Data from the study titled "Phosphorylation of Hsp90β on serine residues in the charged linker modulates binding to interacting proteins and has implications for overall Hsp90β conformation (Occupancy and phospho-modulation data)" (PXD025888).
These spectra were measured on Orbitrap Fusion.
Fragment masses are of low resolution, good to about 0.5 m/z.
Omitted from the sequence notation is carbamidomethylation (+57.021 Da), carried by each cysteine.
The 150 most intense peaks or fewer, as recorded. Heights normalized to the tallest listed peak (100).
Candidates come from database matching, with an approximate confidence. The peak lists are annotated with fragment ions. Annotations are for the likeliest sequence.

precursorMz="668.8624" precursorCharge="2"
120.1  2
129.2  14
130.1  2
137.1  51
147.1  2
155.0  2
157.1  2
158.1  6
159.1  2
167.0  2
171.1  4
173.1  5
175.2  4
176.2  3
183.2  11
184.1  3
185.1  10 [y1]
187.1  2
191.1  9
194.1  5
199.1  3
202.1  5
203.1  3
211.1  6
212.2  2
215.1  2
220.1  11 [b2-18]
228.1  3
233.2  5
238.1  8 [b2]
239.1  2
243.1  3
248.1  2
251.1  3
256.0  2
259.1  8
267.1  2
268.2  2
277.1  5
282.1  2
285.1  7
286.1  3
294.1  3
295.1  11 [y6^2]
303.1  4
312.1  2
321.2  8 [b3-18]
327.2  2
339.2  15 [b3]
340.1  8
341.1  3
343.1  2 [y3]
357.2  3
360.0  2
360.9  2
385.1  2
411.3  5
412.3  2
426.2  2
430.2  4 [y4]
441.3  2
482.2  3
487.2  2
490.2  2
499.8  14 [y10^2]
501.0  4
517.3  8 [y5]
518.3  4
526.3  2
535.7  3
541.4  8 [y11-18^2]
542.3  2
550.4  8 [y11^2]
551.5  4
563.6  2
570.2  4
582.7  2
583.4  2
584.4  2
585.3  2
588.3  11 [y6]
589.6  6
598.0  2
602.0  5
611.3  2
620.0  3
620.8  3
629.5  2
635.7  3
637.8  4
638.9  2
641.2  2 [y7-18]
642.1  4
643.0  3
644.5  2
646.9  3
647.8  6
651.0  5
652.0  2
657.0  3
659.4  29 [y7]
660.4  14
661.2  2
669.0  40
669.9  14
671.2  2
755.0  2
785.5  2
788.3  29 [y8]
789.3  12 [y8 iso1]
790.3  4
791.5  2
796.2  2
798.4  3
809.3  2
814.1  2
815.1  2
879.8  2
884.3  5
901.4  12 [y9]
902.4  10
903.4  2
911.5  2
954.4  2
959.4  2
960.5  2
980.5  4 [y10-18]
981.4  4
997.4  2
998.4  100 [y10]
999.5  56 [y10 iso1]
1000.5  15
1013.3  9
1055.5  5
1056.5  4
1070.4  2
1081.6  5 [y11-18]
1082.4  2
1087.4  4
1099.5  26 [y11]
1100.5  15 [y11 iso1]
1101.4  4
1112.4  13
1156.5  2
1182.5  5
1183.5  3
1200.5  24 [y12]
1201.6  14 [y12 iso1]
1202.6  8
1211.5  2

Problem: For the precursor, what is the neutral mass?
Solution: Applying (m/z − 1.00728) × 2 yields 1335.710 Da.

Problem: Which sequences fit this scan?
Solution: K[Label:13C(6)15N(2)]TTPIEAASSGTR[Label:13C(6)15N(4)]
How sure: secure, 99%

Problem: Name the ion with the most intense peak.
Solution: m/z 998.4 is assigned as y10, that is, the last 10 residues (PIEAASSGTR), charge 1+.

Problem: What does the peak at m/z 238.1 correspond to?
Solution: m/z 238.1, ion b2, the first 2 residues (KT), charge 1+.